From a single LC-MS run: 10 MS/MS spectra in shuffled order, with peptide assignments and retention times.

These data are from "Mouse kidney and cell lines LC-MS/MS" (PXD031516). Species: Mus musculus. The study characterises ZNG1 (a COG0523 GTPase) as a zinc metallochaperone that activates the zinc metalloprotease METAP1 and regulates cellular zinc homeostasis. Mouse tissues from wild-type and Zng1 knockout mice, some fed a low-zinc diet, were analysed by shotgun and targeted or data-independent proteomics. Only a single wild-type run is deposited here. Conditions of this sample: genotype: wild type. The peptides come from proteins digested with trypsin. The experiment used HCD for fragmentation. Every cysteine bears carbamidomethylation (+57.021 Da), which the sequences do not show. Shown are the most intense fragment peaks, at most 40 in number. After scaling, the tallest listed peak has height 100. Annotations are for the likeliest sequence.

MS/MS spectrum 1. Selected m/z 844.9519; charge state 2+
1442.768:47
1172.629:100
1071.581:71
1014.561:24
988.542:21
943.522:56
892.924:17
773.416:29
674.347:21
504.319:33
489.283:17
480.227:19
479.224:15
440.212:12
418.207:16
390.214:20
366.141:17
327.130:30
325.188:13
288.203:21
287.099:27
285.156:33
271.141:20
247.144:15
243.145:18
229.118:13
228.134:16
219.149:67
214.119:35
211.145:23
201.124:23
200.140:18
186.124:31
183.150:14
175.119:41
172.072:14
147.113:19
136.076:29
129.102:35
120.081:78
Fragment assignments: 120.081 -> imm F, 172.072 -> internal-GGG, 175.119 -> y1, 200.140 -> internal-VQ-28, 201.124 -> internal-VT, 214.119 -> internal-VGG, 219.149 -> a2, 228.134 -> internal-VQ, 247.144 -> b2, 271.141 -> internal-VGGG, 288.203 -> y2, 390.214 -> a5, 418.207 -> b5, 674.347 -> y5, 773.416 -> y6, 943.522 -> y8, 1014.561 -> y9, 1071.581 -> y10, 1172.629 -> y11, 1442.768 -> y15
Candidate sequences:
* FVGGGVTGAGLVQEEIR | 0.99
tR = 91.8 min

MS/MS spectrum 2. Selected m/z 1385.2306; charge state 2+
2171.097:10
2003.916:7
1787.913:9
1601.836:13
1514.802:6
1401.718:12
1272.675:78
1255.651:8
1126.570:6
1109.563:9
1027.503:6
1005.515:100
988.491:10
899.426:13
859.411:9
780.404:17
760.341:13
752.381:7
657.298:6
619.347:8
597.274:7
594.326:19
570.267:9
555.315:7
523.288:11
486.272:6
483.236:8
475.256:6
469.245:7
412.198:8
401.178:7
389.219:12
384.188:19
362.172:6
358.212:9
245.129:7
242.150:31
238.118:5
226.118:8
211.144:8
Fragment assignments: 211.144 -> internal-PL, 226.118 -> internal-PQ, 242.150 -> b2, 245.129 -> internal-FP, 358.212 -> internal-FPL, 384.188 -> internal-PSAQ, 389.219 -> b3, 412.198 -> internal-PQW, 469.245 -> b4-17, 483.236 -> internal-PQWA, 486.272 -> b4, 523.288 -> y4, 570.267 -> internal-PSAQW, 594.326 -> y5, 597.274 -> internal-PQWAN, 657.298 -> internal-PSAQWS, 760.341 -> internal-PQWANY, 780.404 -> y6, 988.491 -> y8-17, 1005.515 -> y8, 1255.651 -> b11, 1272.675 -> y11, 1401.718 -> y12, 1514.802 -> y13, 1601.836 -> y14, 1787.913 -> y15, 2171.097 -> y19
Candidate sequences:
* LQFPLPSAQWSLEPGIPQWANYVK | 0.99
tR = 130.5 min

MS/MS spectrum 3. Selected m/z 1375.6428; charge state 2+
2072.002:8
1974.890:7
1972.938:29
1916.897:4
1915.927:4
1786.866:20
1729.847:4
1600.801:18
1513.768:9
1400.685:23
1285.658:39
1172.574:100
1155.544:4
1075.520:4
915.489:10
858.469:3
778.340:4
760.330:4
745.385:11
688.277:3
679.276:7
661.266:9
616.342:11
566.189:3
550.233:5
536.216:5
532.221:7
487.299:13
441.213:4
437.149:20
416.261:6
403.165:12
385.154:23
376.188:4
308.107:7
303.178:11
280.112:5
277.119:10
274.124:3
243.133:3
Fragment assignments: 243.133 -> b2, 274.124 -> internal-LC, 277.119 -> internal-FE, 280.112 -> internal-CF-28, 303.178 -> y2, 308.107 -> internal-CF, 376.188 -> internal-FEV, 385.154 -> b3-18, 403.165 -> b3, 416.261 -> y3, 437.149 -> internal-CFE, 487.299 -> y4, 532.221 -> b4-18, 536.216 -> internal-CFEV, 550.233 -> b4, 616.342 -> y5, 661.266 -> b5-18, 679.276 -> b5, 745.385 -> y6, 760.330 -> b6-18, 778.340 -> b6, 858.469 -> y7, 915.489 -> y8, 1075.520 -> y9, 1155.544 -> y10-17, 1172.574 -> y10, 1285.658 -> y11, 1400.685 -> y12, 1513.768 -> y13, 1600.801 -> y14, 1729.847 -> y15, 1786.866 -> y16, 1972.938 -> y18, 2072.002 -> y19
Candidate sequences:
* ELCFEVGEGESLDLPCGLEEAIQR | 0.99
tR = 126.9 min

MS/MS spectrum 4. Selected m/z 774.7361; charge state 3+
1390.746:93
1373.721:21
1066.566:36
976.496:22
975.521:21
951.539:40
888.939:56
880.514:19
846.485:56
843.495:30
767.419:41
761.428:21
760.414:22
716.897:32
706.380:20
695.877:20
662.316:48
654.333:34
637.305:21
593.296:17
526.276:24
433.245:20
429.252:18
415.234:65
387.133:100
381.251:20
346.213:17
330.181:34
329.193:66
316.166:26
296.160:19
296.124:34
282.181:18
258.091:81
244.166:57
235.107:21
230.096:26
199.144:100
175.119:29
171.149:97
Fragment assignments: 171.149 -> a2, 199.144 -> b2, 230.096 -> internal-PC-28, 235.107 -> internal-FS, 258.091 -> internal-PC, 346.213 -> b3, 387.133 -> internal-PCE, 415.234 -> b4-18, 433.245 -> b4, 526.276 -> y4, 637.305 -> y5-17, 654.333 -> y5, 695.877 -> y12^2+, 767.419 -> y6, 888.939 -> y15^2+, 951.539 -> y8, 1066.566 -> y9, 1373.721 -> y12-17, 1390.746 -> y12
Candidate sequences:
* VVFSIPCEPNLDALIQNQHK | 0.99
tR = 118.2 min

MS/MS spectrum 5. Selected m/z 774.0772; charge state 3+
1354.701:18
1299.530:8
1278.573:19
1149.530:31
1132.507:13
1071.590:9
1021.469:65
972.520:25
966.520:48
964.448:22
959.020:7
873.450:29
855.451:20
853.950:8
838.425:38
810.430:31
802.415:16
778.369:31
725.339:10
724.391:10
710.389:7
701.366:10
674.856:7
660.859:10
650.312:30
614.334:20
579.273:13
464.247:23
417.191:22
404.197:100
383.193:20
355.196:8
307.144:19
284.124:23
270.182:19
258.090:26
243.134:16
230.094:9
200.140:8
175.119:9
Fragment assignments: 230.094 -> internal-PC-28, 258.090 -> internal-PC, 270.182 -> internal-VVA, 284.124 -> internal-PGE, 307.144 -> y2, 383.193 -> internal-PGEV, 404.197 -> y3, 417.191 -> b3, 614.334 -> y5, 650.312 -> b6-18, 674.856 -> b13^2+, 701.366 -> y6, 724.391 -> b14^2+, 725.339 -> b7, 802.415 -> y7, 810.430 -> b16^2+, 838.425 -> b8, 853.950 -> b17^2+, 873.450 -> y8, 959.020 -> b19^2+, 966.520 -> b9, 972.520 -> y9, 1071.590 -> y10, 1354.701 -> y13
Candidate sequences:
* MERPGPGIKPGEVVATSPLPCK | 0.99
tR = 67.9 min

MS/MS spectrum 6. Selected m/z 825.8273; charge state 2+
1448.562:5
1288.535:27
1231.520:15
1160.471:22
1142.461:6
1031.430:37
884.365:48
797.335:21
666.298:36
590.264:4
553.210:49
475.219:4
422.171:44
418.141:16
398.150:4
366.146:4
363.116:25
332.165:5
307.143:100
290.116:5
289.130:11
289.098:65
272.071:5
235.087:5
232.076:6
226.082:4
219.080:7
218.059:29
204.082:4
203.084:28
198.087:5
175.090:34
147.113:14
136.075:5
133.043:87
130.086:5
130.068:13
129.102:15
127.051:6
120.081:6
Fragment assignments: 120.081 -> imm F, 129.102 -> y1-18, 130.086 -> y1-17, 133.043 -> imm C(cam), 147.113 -> y1, 175.090 -> a2, 203.084 -> b2, 204.082 -> internal-AC-28, 218.059 -> internal-CG, 219.080 -> internal-SM, 232.076 -> internal-AC, 289.098 -> internal-ACG, 289.130 -> y2-18, 290.116 -> y2-17, 307.143 -> y2, 332.165 -> internal-SML, 363.116 -> b3, 366.146 -> internal-FSM, 418.141 -> internal-CGAE, 422.171 -> y3, 553.210 -> y4, 666.298 -> y5, 797.335 -> y6, 884.365 -> y7, 1031.430 -> y8, 1142.461 -> y9-18, 1160.471 -> y9, 1231.520 -> y10, 1288.535 -> y11, 1448.562 -> y12
Candidate sequences:
* MACGAEFSMLMDCK | 0.99
tR = 97.9 min

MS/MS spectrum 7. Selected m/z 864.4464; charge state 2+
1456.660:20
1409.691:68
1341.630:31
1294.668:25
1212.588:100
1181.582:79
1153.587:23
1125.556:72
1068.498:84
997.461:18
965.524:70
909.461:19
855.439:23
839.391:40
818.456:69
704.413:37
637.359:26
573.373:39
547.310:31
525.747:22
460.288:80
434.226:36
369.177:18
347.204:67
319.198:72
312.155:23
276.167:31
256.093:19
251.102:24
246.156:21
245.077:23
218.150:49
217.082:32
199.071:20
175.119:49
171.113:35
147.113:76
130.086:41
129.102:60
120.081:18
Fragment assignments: 129.102 -> y1-18, 130.086 -> y1-17, 147.113 -> y1, 199.071 -> internal-DT-18, 217.082 -> internal-DT, 218.150 -> y2, 312.155 -> a3, 319.198 -> y3, 434.226 -> y4, 525.747 -> b10-18^2+, 547.310 -> y5, 637.359 -> y12^2+, 818.456 -> y8, 839.391 -> b7, 855.439 -> precursor-18^2+, 997.461 -> b9, 1068.498 -> b10, 1153.587 -> a11, 1181.582 -> b11, 1294.668 -> b12, 1409.691 -> b13
Candidate sequences:
* [Gln->pyro-Glu]-QEVDRLDASAILDTAK | 0.99
tR = 108.0 min

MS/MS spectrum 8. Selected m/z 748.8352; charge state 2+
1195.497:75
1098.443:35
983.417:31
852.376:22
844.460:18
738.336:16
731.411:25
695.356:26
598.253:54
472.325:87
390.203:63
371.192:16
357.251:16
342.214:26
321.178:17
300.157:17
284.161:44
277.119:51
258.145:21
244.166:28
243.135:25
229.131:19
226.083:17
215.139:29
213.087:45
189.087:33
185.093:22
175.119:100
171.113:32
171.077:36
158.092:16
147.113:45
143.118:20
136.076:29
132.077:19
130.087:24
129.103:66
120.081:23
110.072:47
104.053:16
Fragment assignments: 104.053 -> imm M, 129.103 -> y1-18, 130.087 -> y1-17, 147.113 -> y1, 171.077 -> b2-18, 189.087 -> b2, 258.145 -> y2-18, 284.161 -> b3-18, 598.253 -> y10^2+, 738.336 -> y6, 852.376 -> y7, 983.417 -> y8, 1098.443 -> y9, 1195.497 -> y10
Candidate sequences:
* STLPDMNTTEMEK | 0.99
tR = 66.3 min

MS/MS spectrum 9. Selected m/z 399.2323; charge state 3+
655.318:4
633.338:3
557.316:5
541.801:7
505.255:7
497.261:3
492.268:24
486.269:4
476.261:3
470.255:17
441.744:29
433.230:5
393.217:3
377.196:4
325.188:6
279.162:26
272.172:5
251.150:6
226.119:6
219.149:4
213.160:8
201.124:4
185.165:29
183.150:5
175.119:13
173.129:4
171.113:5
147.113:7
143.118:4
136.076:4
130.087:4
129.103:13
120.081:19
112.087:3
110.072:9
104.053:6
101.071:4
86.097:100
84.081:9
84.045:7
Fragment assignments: 84.045 -> imm E-18, 86.097 -> imm L/I, 112.087 -> imm R-17, 173.129 -> internal-VT-28, 175.119 -> y1, 185.165 -> a2, 201.124 -> internal-VT, 213.160 -> b2, 272.172 -> y2, 279.162 -> y4^2+, 393.217 -> y6^2+, 433.230 -> y7-17^2+, 441.744 -> y7^2+, 492.268 -> y8^2+, 541.801 -> y9^2+, 557.316 -> y4, 655.318 -> y5-17
Candidate sequences:
* IVTPLDERPR | 0.99
tR = 48.4 min

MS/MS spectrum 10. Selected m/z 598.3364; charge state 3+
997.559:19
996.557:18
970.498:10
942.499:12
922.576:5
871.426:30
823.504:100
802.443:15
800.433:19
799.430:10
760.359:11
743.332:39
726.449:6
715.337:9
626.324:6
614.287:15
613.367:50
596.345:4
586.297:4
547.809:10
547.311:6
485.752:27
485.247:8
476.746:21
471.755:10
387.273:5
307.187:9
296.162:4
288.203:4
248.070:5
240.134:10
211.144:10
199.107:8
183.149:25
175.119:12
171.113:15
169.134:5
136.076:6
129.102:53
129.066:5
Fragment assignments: 175.119 -> y1, 183.149 -> internal-PL-28, 211.144 -> internal-PL, 307.187 -> y5^2+, 387.273 -> y3, 476.746 -> b8-18^2+, 485.247 -> b4, 485.752 -> b8^2+, 586.297 -> a5, 596.345 -> y5-17, 613.367 -> y5, 614.287 -> b5, 715.337 -> a6, 726.449 -> y6, 743.332 -> b6, 823.504 -> y7, 871.426 -> b7, 922.576 -> y8, 942.499 -> a8, 970.498 -> b8
Candidate sequences:
* RQAEEEKVPLPELVR | 0.99
tR = 63.4 min